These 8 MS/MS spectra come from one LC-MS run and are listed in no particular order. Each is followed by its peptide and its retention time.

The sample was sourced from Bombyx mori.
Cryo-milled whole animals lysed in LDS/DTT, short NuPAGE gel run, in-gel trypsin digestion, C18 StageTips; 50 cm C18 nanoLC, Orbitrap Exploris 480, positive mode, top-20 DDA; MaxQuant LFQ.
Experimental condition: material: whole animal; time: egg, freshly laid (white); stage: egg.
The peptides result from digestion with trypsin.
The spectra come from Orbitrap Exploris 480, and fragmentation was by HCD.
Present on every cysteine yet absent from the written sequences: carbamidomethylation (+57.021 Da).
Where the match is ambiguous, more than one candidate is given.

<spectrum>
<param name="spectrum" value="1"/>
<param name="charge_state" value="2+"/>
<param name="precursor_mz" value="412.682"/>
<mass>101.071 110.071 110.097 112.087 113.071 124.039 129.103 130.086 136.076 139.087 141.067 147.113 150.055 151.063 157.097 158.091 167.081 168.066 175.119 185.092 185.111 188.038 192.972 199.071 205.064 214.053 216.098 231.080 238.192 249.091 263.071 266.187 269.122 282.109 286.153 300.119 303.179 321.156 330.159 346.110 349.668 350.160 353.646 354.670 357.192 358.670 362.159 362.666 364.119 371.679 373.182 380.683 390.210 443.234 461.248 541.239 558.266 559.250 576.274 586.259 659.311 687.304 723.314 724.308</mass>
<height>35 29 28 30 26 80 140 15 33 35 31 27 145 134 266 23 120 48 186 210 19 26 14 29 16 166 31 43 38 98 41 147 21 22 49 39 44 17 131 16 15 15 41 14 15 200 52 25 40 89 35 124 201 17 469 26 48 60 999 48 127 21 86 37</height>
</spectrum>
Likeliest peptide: TM(ox)DASQR
Chance of being right: 99%
Interpreted peaks:
y1 +R: 175.119
y2 +Q: 303.179
y3 +S: 390.210
y4 +A: 461.248
y5 +D: 576.274
y6 +M(ox): 723.314
y6^2+: 362.159
b2 +TM(ox): 249.091
b3 +D: 364.119
y1-NH3: 158.091
y2-NH3: 286.153
y3-NH3: 373.182
y4-H2O: 443.234
y5-H2O: 558.266
y5-NH3: 559.250
y6-CH4SO: 659.311
y6-CH4SO^2+: 330.159
y6-NH3^2+: 353.646
b2-CH4SO: 185.092
b2-H2O: 231.080
b3-CH4SO: 300.119
b3-H2O: 346.110
prec-CH4SO^2+: 380.683
int(SQ): 216.098
int(M(ox)D): 263.071
immonium Q: 101.071
immonium R-NH3: 112.087
Recorded at 13.5 min

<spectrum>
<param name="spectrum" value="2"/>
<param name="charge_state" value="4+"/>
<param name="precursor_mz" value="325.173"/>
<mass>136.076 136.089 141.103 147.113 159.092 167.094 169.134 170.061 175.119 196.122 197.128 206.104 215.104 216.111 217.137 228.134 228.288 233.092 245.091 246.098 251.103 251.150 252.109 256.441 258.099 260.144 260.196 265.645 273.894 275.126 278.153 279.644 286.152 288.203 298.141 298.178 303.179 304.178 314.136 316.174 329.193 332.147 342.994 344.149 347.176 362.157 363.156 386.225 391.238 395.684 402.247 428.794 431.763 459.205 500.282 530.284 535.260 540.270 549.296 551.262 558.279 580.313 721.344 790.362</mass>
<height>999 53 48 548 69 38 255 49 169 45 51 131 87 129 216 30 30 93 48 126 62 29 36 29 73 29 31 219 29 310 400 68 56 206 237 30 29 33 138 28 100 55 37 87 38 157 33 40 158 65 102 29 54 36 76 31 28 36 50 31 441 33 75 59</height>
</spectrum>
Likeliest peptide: HHSPVYSVIMK
Chance of being right: 99%
Interpreted peaks:
y1 +K: 147.113
y2 +M: 278.153
y3 +I: 391.238
y3^2+: 196.122
b2 +HH: 275.126
b3 +S: 362.157
b5 +PV: 558.279
b5^2+: 279.644
b6 +Y: 721.344
y2-H2O: 260.144
b3-H2O: 344.149
b5-H2O: 540.270
b7-H2O: 790.362
b7-H2O^2+: 395.684
a5: 530.284
int(PV-CO): 169.134
int(PV): 197.128
int(YS-H2O): 233.092
int(YS): 251.103
immonium Y: 136.076
Recorded at 51.8 min

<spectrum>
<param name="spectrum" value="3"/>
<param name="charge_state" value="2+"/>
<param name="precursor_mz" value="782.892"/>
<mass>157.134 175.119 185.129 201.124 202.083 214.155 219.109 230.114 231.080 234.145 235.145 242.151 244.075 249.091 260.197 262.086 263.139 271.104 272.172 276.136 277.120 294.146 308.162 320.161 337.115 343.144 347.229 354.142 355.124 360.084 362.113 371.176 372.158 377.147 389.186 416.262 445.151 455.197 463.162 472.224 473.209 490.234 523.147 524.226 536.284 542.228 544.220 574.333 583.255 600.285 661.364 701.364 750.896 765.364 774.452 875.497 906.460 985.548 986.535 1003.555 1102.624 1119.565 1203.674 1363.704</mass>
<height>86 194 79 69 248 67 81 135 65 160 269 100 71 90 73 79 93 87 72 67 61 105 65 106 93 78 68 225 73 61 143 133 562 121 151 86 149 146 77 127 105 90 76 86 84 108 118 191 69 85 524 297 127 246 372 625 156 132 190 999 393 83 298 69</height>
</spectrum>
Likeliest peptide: SNCTVQTLSGTGALR
Chance of being right: 99%
Interpreted peaks:
y1 +R: 175.119
y4 +GAL: 416.262
y6 +GT: 574.333
y7 +S: 661.364
y8 +L: 774.452
y9 +T: 875.497
y10 +Q: 1003.555
y11 +V: 1102.624
y12 +T: 1203.674
y13 +C: 1363.704
b2 +SN: 202.083
b3 +C: 362.113
b4 +T: 463.162
y10-H2O: 985.548
y10-NH3: 986.535
b4-H2O: 445.151
b5-H2O: 544.220
int(AL-CO): 157.134
int(AL): 185.129
int(TV): 201.124
int(QT): 230.114
int(GAL): 242.151
int(CT-H2O): 244.075
int(CT): 262.086
Recorded at 60.9 min

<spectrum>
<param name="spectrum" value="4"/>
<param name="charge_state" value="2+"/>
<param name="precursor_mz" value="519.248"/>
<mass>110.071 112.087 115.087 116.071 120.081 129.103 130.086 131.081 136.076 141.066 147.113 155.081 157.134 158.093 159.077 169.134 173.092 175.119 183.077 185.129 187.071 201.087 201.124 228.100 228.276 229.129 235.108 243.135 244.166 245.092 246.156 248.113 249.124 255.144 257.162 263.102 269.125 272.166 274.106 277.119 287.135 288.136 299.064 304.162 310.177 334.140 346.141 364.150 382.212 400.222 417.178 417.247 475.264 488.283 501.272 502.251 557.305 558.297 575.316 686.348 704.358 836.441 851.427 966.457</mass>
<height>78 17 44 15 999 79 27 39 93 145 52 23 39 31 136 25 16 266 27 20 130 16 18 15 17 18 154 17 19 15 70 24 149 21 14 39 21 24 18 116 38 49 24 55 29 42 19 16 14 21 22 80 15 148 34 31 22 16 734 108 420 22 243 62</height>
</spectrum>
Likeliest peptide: ADFESALER
Chance of being right: 99%
Interpreted peaks:
y1 +R: 175.119
y2 +E: 304.162
y3 +L: 417.247
y4 +A: 488.283
y5 +S: 575.316
y6 +E: 704.358
y7 +F: 851.427
y8 +D: 966.457
b2 +AD: 187.071
b3 +F: 334.140
y1-NH3: 158.093
y2-NH3: 287.135
y3-NH3: 400.222
y5-H2O: 557.305
y6-H2O: 686.348
a2: 159.077
int(AL-CO): 157.134
int(AL): 185.129
int(DF-CO): 235.108
int(LE): 243.135
int(FE-CO): 249.124
int(DF): 263.102
int(FE): 277.119
int(FES-H2O): 346.141
int(FES): 364.150
immonium R-NH3: 112.087
immonium F: 120.081
Recorded at 62.4 min

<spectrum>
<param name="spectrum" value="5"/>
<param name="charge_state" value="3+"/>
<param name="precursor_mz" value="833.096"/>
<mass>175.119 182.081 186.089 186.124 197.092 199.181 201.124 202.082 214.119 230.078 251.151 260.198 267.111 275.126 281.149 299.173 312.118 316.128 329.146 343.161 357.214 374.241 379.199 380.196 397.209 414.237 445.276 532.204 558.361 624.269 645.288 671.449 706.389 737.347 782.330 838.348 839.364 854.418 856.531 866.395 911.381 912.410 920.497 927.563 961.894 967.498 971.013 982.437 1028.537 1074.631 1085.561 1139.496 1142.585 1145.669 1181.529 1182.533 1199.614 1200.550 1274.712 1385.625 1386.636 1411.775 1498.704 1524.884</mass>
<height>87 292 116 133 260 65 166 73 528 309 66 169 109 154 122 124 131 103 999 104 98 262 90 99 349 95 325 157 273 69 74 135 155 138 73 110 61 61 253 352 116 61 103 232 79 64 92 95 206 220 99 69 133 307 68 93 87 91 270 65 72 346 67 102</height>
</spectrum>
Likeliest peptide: VNDIDTWEIHEAFAGQILANLK
Chance of being right: 99%
Interpreted peaks:
y2 +LK: 260.198
y3 +N: 374.241
y4 +A: 445.276
y5 +L: 558.361
y6 +I: 671.449
y8 +GQ: 856.531
y9 +A: 927.563
y10 +F: 1074.631
y11 +A: 1145.669
y12 +E: 1274.712
y13 +H: 1411.775
y13^2+: 706.389
y16^2+ +WEI: 920.497
y17^2+ +T: 971.013
y18^2+ +D: 1028.537
y20^2+ +DI: 1142.585
y21^2+ +N: 1199.614
b2 +VN: 214.119
b3 +D: 329.146
y3-NH3: 357.214
b2-NH3: 197.092
b3-NH3: 312.118
a2: 186.124
int(GQ): 186.089
int(ND-CO): 202.082
int(ND): 230.078
int(IH): 251.151
int(HE): 267.111
int(GQI): 299.173
int(WE): 316.128
int(NDI): 343.161
int(EIH): 380.196
int(DTWE): 532.204
Recorded at 112.0 min

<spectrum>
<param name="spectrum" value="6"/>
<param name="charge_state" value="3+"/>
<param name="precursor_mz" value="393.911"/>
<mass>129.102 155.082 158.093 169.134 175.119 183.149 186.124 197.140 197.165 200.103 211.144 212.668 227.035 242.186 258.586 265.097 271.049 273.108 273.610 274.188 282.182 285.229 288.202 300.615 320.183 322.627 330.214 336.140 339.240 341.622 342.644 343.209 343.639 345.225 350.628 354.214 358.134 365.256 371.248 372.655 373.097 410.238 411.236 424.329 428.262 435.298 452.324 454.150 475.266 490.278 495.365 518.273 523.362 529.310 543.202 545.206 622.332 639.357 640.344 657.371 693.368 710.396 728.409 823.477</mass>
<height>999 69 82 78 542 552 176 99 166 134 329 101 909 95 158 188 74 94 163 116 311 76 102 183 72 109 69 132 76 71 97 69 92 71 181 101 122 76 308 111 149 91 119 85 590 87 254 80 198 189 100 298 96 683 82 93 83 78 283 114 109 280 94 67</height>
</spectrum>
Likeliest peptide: KIPIAQTGPVR
Chance of being right: 99%
Interpreted peaks:
y1 +R: 175.119
y2 +V: 274.188
y3^2+ +P: 186.124
y4 +G: 428.262
y5 +T: 529.310
y6 +Q: 657.371
y7 +A: 728.409
b2 +KI: 242.186
b3 +P: 339.240
b4 +I: 452.324
b5 +A: 523.362
y1-NH3: 158.093
y3-NH3: 354.214
y4-NH3: 411.236
y6-H2O: 639.357
y6-NH3: 640.344
y6-H2O^2+: 320.183
y7-H2O: 710.396
y8-H2O: 823.477
b4-NH3: 435.298
a4: 424.329
a5: 495.365
int(PIA): 282.182
int(PIAQ): 410.238
Recorded at 49.2 min

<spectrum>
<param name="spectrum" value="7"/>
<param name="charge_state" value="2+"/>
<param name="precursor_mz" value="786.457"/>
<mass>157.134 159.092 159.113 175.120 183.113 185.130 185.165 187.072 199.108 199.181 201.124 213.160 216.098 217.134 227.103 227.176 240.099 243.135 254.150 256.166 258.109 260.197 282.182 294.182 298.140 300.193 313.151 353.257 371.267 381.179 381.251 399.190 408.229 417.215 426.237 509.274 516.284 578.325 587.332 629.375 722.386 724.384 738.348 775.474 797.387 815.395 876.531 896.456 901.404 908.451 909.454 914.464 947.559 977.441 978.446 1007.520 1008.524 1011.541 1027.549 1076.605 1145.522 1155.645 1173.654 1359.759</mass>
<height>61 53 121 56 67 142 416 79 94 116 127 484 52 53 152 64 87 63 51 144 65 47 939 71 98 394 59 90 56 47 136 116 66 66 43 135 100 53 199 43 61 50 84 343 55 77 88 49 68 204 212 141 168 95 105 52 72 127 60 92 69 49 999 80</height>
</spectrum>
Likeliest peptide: VLSVPEATPFTAVLK
Chance of being right: 99%
Interpreted peaks:
y2 +LK: 260.197
y7: 775.474
y9 +AT: 947.559
y10 +E: 1076.605
y11 +P: 1173.654
y11^2+: 587.332
y13 +SV: 1359.759
b2 +VL: 213.160
b3 +S: 300.193
y11-H2O: 1155.645
y11-H2O^2+: 578.325
b3-H2O: 282.182
b4-H2O: 381.251
a2: 185.165
int(LS-H2O): 183.113
int(TP): 199.108
int(LS): 201.124
int(PE): 227.103
int(PEA): 298.140
int(PEAT): 399.190
int(ATPF): 417.215
int(PFTAV): 516.284
Recorded at 108.2 min

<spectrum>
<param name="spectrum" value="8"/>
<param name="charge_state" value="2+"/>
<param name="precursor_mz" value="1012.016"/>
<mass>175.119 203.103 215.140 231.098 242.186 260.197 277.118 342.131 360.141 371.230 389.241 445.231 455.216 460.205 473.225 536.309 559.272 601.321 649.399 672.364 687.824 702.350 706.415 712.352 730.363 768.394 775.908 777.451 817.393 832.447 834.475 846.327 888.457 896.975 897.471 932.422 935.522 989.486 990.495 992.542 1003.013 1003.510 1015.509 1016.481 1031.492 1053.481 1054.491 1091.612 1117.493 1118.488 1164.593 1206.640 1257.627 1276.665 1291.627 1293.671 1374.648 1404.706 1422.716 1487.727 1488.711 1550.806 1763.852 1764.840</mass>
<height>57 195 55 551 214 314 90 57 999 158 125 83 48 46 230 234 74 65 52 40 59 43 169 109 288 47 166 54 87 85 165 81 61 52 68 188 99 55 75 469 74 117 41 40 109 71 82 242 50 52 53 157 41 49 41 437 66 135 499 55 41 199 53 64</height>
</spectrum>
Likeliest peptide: TEELKESDVGTGAGLFEIK
Chance of being right: 99%
Interpreted peaks:
y2 +IK: 260.197
y3 +E: 389.241
y4 +F: 536.309
y5 +L: 649.399
y6 +G: 706.415
y7 +A: 777.451
y8 +G: 834.475
y9 +T: 935.522
y10 +G: 992.542
y11 +V: 1091.612
y12 +D: 1206.640
y13 +S: 1293.671
y14 +E: 1422.716
y15 +K: 1550.806
y15^2+: 775.908
y16^2+ +L: 832.447
y17^2+ +E: 896.975
b2 +TE: 231.098
b3 +E: 360.141
b4 +L: 473.225
b5 +K: 601.321
b6 +E: 730.363
b7 +S: 817.393
b8 +D: 932.422
b9 +V: 1031.492
b14: 1374.648
b14^2+: 687.824
b15 +L: 1487.727
b17 +FE: 1763.852
y2-H2O: 242.186
y3-H2O: 371.230
y14-H2O: 1404.706
y17-NH3^2+: 888.457
b3-H2O: 342.131
b4-H2O: 455.216
b6-H2O: 712.352
a2: 203.103
a4: 445.231
prec-H2O^2+: 1003.013
prec-NH3^2+: 1003.510
int(FE): 277.118
int(KESD): 460.205
y17^2+ iso1: 897.471
b17 iso1: 1764.840
Recorded at 85.7 min